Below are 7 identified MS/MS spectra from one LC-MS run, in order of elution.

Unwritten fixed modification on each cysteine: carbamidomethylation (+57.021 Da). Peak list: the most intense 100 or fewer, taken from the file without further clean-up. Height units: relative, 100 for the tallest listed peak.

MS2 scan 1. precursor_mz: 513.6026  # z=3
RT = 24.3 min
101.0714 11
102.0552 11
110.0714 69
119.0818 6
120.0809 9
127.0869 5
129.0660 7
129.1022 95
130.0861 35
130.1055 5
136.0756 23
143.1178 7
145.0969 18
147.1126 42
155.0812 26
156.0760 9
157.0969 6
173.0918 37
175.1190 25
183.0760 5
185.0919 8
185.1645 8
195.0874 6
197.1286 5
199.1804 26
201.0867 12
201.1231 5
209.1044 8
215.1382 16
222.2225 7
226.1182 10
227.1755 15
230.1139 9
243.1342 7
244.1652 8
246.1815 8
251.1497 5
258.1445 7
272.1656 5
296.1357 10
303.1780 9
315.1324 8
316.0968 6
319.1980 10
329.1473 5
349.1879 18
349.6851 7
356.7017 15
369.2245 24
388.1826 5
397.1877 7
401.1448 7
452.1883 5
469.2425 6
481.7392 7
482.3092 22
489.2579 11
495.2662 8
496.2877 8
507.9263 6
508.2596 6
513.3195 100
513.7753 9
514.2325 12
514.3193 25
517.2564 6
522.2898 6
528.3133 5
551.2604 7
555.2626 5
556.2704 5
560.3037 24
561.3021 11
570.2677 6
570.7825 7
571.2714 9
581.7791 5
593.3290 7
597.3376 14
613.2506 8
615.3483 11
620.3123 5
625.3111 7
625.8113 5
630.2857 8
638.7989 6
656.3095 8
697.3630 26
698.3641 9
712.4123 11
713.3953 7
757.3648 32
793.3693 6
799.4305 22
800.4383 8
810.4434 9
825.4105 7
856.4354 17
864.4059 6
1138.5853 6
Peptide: (+43.01)-KTQNDVLHAENVK
Certainty: confident
Lower-ranked matches: none
Cleavages seen: 7 of 12
Protein match: Radixin (RDX, P35241)
Labelled peaks: 129.1022 [y_1-18]; 110.0714 [immonium H]; 147.1126 [y_1]; 130.0861 [y_1-17]; 697.3630 [y_6]; 560.3037 [y_5]; 349.1879 [y_6^2]; 101.0714 [immonium Q]; 102.0552 [immonium E]; 561.3021 [y_5 isotope]; 810.4434 [y_7]; 698.3641 [y_6 isotope]; 315.1324 [internal-AEN]; 246.1815 [y_2]; 613.2506 [b_5-17]; 630.2857 [b_5]; 825.4105 [b_7-17]; 625.3111 [y_11-17^2]; 481.7392 [b_8-17^2]; 507.9263 [precursor-17^3]; 638.7989 [b_11-17^2]; 1138.5853 [y_10]; 508.2596 [precursor-17^3 isotope]; 517.2564 [b_9-17^2]; 581.7791 [b_10-17^2]; 625.8113 [y_11-17^2 isotope]; 452.1883 [internal-HAEN]; 329.1473 [internal-NDV]; 130.1055 [y_1-18 isotope]

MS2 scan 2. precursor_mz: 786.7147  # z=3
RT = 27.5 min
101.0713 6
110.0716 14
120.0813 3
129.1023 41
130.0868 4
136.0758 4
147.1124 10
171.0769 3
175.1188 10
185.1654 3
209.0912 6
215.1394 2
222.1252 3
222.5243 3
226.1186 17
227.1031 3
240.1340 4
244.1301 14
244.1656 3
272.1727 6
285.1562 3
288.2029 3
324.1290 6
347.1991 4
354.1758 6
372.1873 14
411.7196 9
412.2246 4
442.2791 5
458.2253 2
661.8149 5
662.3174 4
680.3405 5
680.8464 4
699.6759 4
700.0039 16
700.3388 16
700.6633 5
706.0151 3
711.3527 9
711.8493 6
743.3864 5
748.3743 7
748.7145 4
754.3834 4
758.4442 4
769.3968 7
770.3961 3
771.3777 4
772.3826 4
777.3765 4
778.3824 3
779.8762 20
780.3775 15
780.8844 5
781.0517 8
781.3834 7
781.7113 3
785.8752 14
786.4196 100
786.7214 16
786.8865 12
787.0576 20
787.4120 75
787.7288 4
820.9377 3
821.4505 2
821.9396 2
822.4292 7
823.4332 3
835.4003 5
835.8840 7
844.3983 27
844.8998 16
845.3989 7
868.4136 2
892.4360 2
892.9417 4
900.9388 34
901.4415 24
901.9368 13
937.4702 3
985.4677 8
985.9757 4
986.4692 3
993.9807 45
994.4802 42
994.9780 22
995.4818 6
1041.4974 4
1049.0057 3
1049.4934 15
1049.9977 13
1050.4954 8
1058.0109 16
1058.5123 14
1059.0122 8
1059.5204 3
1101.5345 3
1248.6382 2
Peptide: DKQWLEHVQQEDEHQRPR
Certainty: confident
Lower-ranked matches: none
Cleavages seen: 12 of 17
Protein match: Intersectin-1 (ITSN1, Q15811)
Labelled peaks: 993.9807 [y_15^2]; 994.4802 [y_15^2 isotope]; 900.9388 [y_14^2]; 844.3983 [y_13^2]; 901.4415 [y_14^2 isotope]; 994.9780 [y_15^2 2nd isotope]; 779.8762 [y_12^2]; 787.0576 [precursor^3 isotope]; 226.1186 [b_2-18]; 1058.0109 [y_16^2]; 844.8998 [y_13^2 isotope]; 786.7214 [precursor^3]; 780.3775 [y_12^2 isotope]; 372.1873 [b_3]; 110.0716 [immonium H]; 1058.5123 [y_16^2 isotope]; 244.1301 [b_2]; 901.9368 [y_14^2 2nd isotope]; 175.1188 [y_1]; 711.3527 [b_11^2]; 411.7196 [y_6^2]; 985.4677 [y_15-17^2]; 1059.0122 [y_16^2 2nd isotope]; 822.4292 [y_6]; 781.3834 [y_12^2 3rd isotope]; 835.8840 [y_13-17^2]; 845.3989 [y_13^2 2nd isotope]; 748.3743 [y_17^3]; 354.1758 [b_3-18]; 101.0713 [immonium Q]; 272.1727 [y_2]; 711.8493 [b_11^2 isotope]; 995.4818 [y_15^2 3rd isotope]; 661.8149 [y_10^2]; 835.4003 [y_13-18^2]; 780.8844 [y_12^2 2nd isotope]; 985.9757 [y_15-17^2 isotope]; 748.7145 [y_17^3 isotope]; 412.2246 [y_6^2 isotope]; 347.1991 [y_5^2]; 662.3174 [y_10^2 isotope]; 1059.5204 [y_16^2 3rd isotope]; 1049.0057 [y_16-18^2]; 823.4332 [y_6 isotope]; 227.1031 [b_2-17]; 986.4692 [y_15-17^2 2nd isotope]; 892.4360 [y_14-17^2]

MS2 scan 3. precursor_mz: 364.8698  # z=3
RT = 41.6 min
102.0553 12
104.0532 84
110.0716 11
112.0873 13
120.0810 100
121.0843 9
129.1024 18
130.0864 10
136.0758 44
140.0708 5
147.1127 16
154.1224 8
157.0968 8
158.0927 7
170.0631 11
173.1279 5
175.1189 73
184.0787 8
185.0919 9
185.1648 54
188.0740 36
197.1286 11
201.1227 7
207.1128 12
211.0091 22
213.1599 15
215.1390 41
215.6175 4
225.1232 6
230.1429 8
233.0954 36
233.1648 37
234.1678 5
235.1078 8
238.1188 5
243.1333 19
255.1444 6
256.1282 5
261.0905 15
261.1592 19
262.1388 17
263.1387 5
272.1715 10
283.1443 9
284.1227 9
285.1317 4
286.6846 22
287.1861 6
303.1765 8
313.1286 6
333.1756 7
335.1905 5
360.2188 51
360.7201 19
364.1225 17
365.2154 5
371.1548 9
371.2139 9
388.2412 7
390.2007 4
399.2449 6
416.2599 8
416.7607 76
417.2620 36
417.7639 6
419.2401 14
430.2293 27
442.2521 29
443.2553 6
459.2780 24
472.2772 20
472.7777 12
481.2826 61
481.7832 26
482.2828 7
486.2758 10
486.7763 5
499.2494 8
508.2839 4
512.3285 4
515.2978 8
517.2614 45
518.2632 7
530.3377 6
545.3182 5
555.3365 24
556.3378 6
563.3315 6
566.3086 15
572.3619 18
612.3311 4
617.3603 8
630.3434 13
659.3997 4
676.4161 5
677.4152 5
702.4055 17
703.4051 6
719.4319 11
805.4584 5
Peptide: MELFLAGRR
Certainty: confident
Lower-ranked matches: none
Cleavages seen: 7 of 8
Protein match: L-xylulose reductase (DCXR, Q7Z4W1)
Labelled peaks: 120.0810 [immonium F]; 104.0532 [immonium M]; 416.7607 [y_7^2]; 175.1189 [y_1]; 481.2826 [y_8^2]; 360.2188 [y_6^2]; 215.1390 [internal-EL-28]; 233.1648 [internal-LF-28]; 417.2620 [y_7^2 isotope]; 233.0954 [a_2]; 442.2521 [y_4-17]; 481.7832 [y_8^2 isotope]; 459.2780 [y_4]; 555.3365 [y_5-17]; 286.6846 [y_5^2]; 472.2772 [y_8-18^2]; 360.7201 [y_6^2 isotope]; 243.1333 [internal-EL]; 261.1592 [internal-LF]; 572.3619 [y_5]; 702.4055 [y_6-17]; 261.0905 [b_2]; 112.0873 [immonium R-17]; 472.7777 [y_8-18^2 isotope]; 102.0553 [immonium E]; 719.4319 [y_6]; 371.2139 [y_3-17]; 121.0843 [immonium F isotope]; 230.1429 [y_4^2]; 388.2412 [y_3]; 482.2828 [y_8^2 2nd isotope]; 158.0927 [y_1-17]; 556.3378 [y_5-17 isotope]; 287.1861 [y_5^2 isotope]; 417.7639 [y_7^2 2nd isotope]; 225.1232 [internal-EL-18]; 443.2553 [y_4-17 isotope]; 703.4051 [y_6-17 isotope]; 234.1678 [internal-LF-28 isotope]; 390.2007 [internal-ELF]

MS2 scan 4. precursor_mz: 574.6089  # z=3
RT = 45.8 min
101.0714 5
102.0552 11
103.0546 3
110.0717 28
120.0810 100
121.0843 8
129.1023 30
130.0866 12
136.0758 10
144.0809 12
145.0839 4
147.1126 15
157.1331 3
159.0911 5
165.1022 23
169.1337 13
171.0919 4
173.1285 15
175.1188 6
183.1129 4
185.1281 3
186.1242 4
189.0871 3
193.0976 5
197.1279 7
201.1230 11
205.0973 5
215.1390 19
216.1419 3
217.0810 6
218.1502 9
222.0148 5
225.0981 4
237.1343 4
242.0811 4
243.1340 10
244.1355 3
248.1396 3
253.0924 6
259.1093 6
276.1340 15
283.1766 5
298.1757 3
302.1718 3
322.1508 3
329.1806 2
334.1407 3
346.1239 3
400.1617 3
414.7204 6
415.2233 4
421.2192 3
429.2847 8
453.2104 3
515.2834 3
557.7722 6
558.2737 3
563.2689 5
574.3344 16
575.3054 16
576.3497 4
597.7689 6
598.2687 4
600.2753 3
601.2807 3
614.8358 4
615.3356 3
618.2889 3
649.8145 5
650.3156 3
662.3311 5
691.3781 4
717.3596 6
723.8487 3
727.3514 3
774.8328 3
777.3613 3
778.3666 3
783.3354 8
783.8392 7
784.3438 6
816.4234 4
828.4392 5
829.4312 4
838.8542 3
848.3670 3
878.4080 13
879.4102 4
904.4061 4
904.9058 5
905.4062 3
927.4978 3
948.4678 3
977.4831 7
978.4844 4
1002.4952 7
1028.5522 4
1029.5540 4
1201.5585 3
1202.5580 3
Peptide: FQFPSHVTDVSEEAK as its M+1 isotope
Certainty: probable
Lower-ranked matches: none
Cleavages seen: 11 of 14
Protein match: Serine/threonine-protein kinase MRCK beta (CDC42BPB, Q9Y5S2)
Labelled peaks: 120.0810 [immonium F]; 129.1023 [y_1-18]; 110.0717 [immonium H]; 147.1126 [y_1]; 276.1340 [b_2]; 878.4080 [y_8]; 130.0866 [y_1-17]; 201.1230 [y_2-17]; 102.0552 [immonium E]; 218.1502 [y_2]; 121.0843 [immonium F isotope]; 977.4831 [y_9]; 557.7722 [y_10^2]; 259.1093 [b_2-17]; 649.8145 [y_12^2]; 101.0714 [immonium Q]; 563.2689 [y_5]; 662.3311 [y_6]; 879.4102 [y_8 isotope]; 978.4844 [y_9 isotope]; 346.1239 [internal-SEE]; 322.1508 [internal-PSH]; 558.2737 [y_10^2 isotope]; 777.3613 [y_7]; 248.1396 [a_2]; 421.2192 [internal-PSHV]; 453.2104 [internal-HVTD]; 778.3666 [y_7 isotope]; 1202.5580 [y_11 isotope]; 650.3156 [y_12^2 isotope]; 1201.5585 [y_11]; 329.1806 [y_3-18]

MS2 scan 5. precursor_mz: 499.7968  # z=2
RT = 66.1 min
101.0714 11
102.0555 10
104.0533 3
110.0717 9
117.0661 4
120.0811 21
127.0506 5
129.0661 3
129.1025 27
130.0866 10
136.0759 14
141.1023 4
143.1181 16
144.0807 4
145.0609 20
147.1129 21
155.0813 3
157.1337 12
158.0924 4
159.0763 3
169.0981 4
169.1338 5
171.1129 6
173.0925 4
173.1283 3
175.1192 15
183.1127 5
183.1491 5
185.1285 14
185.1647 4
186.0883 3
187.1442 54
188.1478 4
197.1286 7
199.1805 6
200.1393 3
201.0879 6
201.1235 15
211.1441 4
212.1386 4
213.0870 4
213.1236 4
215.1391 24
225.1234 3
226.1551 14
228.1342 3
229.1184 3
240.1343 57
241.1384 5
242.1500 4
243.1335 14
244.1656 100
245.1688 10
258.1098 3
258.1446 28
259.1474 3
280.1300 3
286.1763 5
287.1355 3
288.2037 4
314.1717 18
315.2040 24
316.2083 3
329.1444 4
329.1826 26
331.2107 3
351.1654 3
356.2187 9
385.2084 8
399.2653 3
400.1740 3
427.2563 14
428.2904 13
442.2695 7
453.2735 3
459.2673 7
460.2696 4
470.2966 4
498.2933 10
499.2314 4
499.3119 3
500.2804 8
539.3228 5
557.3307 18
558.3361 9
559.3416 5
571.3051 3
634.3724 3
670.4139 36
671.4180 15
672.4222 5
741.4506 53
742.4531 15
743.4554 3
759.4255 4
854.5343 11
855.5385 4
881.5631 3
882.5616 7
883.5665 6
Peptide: (+43.01)-TLALELAPK
Certainty: confident
Lower-ranked matches: none
Cleavages seen: 8 of 8
Protein match: Dehydrogenase/reductase SDR family member 2, mitochondrial (DHRS2, Q13268)
Labelled peaks: 244.1656 [y_2]; 240.1343 [b_2-18]; 741.4506 [y_7]; 670.4139 [y_6]; 258.1446 [b_2]; 129.1025 [y_1-18]; 329.1826 [b_3]; 315.2040 [y_3]; 215.1391 [internal-LE-28]; 147.1129 [y_1]; 145.0609 [b_1]; 557.3307 [y_5]; 314.1717 [internal-ALE]; 742.4531 [y_7 isotope]; 671.4180 [y_6 isotope]; 185.1285 [internal-LA]; 226.1551 [y_2-18]; 427.2563 [internal-LALE]; 243.1335 [internal-LE]; 428.2904 [y_4]; 157.1337 [internal-LA-28]; 854.5343 [y_8]; 130.0866 [y_1-17]; 102.0555 [immonium E]; 245.1688 [y_2 isotope]; 356.2187 [internal-LEL]; 558.3361 [y_5 isotope]; 442.2695 [b_4]; 672.4222 [y_6 2nd isotope]; 559.3416 [y_5 2nd isotope]; 241.1384 [b_2-18 isotope]; 539.3228 [y_5-18]; 141.1023 [internal-AP-28]; 169.0981 [internal-AP]; 117.0661 [a_1]; 855.5385 [y_8 isotope]; 743.4554 [y_7 2nd isotope]; 571.3051 [b_5]; 316.2083 [y_3 isotope]; 225.1234 [internal-LE-18]; 259.1474 [b_2 isotope]

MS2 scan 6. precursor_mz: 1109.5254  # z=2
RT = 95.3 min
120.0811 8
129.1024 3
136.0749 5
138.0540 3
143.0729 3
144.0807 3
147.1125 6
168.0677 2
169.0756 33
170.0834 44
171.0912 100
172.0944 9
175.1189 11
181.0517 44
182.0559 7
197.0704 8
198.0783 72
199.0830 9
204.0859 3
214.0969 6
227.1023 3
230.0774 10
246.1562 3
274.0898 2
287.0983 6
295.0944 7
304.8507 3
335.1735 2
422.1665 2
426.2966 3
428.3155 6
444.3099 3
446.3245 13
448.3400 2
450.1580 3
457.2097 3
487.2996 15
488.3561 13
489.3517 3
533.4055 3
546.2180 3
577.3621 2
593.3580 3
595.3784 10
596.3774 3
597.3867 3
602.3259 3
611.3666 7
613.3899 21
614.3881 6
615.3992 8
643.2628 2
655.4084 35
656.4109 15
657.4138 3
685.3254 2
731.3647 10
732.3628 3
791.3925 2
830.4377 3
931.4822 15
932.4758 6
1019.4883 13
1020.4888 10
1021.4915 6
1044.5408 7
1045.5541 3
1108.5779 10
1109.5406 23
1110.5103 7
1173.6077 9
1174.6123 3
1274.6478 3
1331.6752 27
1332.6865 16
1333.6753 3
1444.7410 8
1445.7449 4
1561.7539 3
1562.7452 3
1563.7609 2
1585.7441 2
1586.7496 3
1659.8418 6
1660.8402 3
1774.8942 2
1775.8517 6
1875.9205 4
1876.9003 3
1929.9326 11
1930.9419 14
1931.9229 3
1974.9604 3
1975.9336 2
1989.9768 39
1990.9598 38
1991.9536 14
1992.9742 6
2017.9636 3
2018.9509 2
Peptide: (+42.01)-WNTDNTLGTEITVEDQLAR
Certainty: probable
Lower-ranked matches: none
Cleavages seen: 15 of 18
Protein match: Non-selective voltage-gated ion channel VDAC1 (VDAC1, P21796)
Labelled peaks: 1989.9768 [y_18]; 1331.6752 [y_12]; 1332.6865 [y_12 isotope]; 931.4822 [y_8]; 487.2996 [y_4]; 175.1189 [y_1]; 731.3647 [y_6]; 1173.6077 [y_10]; 1444.7410 [y_13]; 1659.8418 [y_15]; 1445.7449 [y_13 isotope]; 1875.9205 [y_17]; 1174.6123 [y_10 isotope]; 602.3259 [y_5]; 1660.8402 [y_15 isotope]; 830.4377 [y_7]; 732.3628 [y_6 isotope]; 1274.6478 [y_11]; 246.1562 [y_2]; 1774.8942 [y_16]

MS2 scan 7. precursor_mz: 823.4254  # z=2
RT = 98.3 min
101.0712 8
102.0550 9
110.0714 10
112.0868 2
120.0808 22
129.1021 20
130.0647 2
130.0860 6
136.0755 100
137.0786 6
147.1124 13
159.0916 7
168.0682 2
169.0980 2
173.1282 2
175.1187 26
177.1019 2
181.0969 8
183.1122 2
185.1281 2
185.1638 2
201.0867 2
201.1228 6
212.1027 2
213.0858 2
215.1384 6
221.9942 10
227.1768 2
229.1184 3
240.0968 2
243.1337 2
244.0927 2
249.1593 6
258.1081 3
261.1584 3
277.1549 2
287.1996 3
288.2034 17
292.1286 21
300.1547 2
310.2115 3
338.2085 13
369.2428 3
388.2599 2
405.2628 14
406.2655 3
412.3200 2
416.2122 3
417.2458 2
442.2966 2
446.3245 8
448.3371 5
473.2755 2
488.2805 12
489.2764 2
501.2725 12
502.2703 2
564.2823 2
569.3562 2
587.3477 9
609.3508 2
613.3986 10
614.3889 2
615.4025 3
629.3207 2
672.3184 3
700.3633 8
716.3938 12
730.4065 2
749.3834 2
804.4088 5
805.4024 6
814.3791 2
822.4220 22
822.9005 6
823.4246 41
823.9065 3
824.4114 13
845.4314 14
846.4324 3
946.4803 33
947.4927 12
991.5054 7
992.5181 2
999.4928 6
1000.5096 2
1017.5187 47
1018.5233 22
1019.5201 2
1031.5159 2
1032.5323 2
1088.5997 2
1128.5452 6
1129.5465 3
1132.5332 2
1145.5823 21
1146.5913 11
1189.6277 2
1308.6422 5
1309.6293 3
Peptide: (-17.03)-QLLYQATEEVAELR
Certainty: confident
Lower-ranked matches: none
Cleavages seen: 11 of 13
Protein match: Ankyrin repeat domain-containing protein 35 (ANKRD35, Q8N283)
Labelled peaks: 136.0755 [immonium Y]; 1017.5187 [y_9]; 823.4246 [precursor^2]; 946.4803 [y_8]; 175.1187 [y_1]; 1018.5233 [y_9 isotope]; 292.1286 [internal-YQ]; 1145.5823 [y_10]; 288.2034 [y_2]; 845.4314 [y_7]; 338.2085 [b_3]; 716.3938 [y_6]; 501.2725 [b_4]; 488.2805 [y_4]; 1146.5913 [y_10 isotope]; 102.0550 [immonium E]; 587.3477 [y_5]; 700.3633 [b_6]; 101.0712 [immonium Q]; 249.1593 [internal-LY-28]; 999.4928 [y_9-18]; 215.1384 [internal-EL-28]; 201.1228 [internal-EV-28]; 137.0786 [immonium Y isotope]; 1128.5452 [y_10-17]; 1308.6422 [y_11]; 846.4324 [y_7 isotope]; 310.2115 [a_3]; 229.1184 [internal-EV]; 1129.5465 [y_10-17 isotope]; 473.2755 [a_4]; 1000.5096 [y_9-17]; 277.1549 [internal-LY]; 629.3207 [b_5]; 417.2458 [y_3]; 112.0868 [immonium R-17]; 243.1337 [internal-EL]; 201.0867 [internal-AE]; 300.1547 [internal-EVA]; 1019.5201 [y_9 2nd isotope]; 564.2823 [y_10-18^2]; 227.1768 [internal-LL]

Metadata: Origin (species): Homo sapiens. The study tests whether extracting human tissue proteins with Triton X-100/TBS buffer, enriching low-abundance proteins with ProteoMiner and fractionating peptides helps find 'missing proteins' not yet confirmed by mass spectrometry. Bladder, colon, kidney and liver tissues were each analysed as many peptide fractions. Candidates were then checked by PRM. The sample: material: liver tissue; method: LC-MS/MS, Q Exactive HF. Digestion was done with trypsin. These are HCD spectra.